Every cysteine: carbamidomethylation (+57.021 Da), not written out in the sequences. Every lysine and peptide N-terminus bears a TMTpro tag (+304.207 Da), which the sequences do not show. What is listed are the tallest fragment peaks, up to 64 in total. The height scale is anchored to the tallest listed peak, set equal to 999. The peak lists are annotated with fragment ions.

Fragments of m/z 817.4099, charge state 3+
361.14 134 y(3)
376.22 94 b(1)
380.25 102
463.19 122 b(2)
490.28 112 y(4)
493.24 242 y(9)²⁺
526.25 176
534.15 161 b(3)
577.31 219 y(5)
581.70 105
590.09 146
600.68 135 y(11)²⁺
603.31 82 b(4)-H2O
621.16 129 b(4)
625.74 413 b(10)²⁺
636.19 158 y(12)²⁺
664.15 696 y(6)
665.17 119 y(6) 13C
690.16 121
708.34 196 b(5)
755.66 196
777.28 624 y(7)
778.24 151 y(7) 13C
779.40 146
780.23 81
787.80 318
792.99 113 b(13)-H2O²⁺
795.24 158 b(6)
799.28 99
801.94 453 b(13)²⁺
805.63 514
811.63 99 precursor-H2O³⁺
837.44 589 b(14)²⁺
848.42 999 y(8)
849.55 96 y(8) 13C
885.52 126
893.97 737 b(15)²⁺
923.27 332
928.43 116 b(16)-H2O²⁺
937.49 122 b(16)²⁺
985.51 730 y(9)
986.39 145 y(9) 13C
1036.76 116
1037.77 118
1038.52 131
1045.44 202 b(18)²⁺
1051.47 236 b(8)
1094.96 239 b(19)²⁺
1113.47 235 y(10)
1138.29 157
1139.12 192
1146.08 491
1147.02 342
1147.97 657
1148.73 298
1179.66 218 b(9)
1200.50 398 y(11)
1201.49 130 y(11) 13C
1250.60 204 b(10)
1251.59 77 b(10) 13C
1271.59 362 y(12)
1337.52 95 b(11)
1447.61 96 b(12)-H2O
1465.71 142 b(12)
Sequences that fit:
* ASASSSQQQASQHALSSEVSR, probability 99%
PTMs: only the fixed ones
Theoretical neutral mass: 2449.2118 Da
Share of listed intensity explained: 68%
Bonds covered: 18 of 20
Source protein: Myomesin-1 (MYOM1, P52179)
Residues: 64-84
Neutral mass: 2449.208 Da
Order not shown by the fragments: S20-R21

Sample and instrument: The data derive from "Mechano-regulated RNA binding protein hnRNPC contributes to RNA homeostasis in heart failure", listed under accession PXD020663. The sample was taken from Homo sapiens. Proteins were digested with trypsin. Instrument: Orbitrap Fusion Lumos (fragmentation by CID). The fragment scans are low resolution (about ±0.5 m/z).